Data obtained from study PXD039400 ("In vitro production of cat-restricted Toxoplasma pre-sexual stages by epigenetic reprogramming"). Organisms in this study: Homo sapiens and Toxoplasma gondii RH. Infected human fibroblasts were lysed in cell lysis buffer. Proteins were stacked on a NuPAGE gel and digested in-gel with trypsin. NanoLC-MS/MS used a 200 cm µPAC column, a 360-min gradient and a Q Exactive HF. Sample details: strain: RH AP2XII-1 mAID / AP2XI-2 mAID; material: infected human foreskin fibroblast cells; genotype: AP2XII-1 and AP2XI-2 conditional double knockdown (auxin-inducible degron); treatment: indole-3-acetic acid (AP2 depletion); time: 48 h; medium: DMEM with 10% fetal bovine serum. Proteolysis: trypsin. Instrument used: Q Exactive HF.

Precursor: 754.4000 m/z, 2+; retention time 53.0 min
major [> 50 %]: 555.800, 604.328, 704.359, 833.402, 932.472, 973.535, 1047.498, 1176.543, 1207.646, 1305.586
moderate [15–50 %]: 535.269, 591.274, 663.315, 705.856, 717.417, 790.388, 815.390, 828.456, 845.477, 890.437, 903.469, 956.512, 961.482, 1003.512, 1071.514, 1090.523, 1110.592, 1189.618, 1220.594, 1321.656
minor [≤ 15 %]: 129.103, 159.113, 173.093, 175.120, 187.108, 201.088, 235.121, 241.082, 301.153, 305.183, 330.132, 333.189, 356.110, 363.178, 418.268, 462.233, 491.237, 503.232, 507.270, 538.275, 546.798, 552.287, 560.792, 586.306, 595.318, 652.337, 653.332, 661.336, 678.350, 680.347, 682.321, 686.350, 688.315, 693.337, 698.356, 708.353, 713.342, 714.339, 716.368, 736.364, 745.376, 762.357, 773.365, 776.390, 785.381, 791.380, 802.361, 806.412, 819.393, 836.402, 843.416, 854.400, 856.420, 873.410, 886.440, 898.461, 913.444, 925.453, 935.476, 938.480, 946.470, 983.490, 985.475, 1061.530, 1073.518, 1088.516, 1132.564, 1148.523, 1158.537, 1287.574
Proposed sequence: SVNPHQQLGELGTK
Probability correct: 99%
PTMs: none; Elemental formula: C64H106N20O22; Precursor error: +4.2 ppm; Explained intensity: 37%; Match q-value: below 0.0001; Source protein: Putative transmembrane protein (BN1205_098700, B9PIN1)
Peak annotations: y3 = 305.183, y4 = 418.268, y6 = 604.328, y7 = 717.417, y8 = 845.477, y9 = 973.535, y10 = 1110.592, y10(2+) = 555.800, y11 = 1207.646, b2 = 187.108, b3 = 301.153, b5 = 535.269, b6 = 663.315, b7 = 791.380, b9 = 961.482, b10 = 1090.523, y1-18 = 129.103, y8-17 = 828.456, y9-17 = 956.512, y10-18(2+) = 546.798, y11-18(2+) = 595.318, y12-18(2+) = 652.337, b7-18 = 773.365, b10-17 = 1073.518, a2 = 159.113, a5 = 507.270, int(PHQ) = 363.178, int(PHQQ) = 491.237
Probably mixed in: AEEEDVELEESAR/2 at m/z 753.34, with y1 = 175.120, b2 = 201.088, b3 = 330.132, y3 = 333.189, y4 = 462.233, y5 = 591.274, y6 = 704.359, y7 = 833.402, y8 = 932.472, y9 = 1047.498, y10 = 1176.543, y11 = 1305.586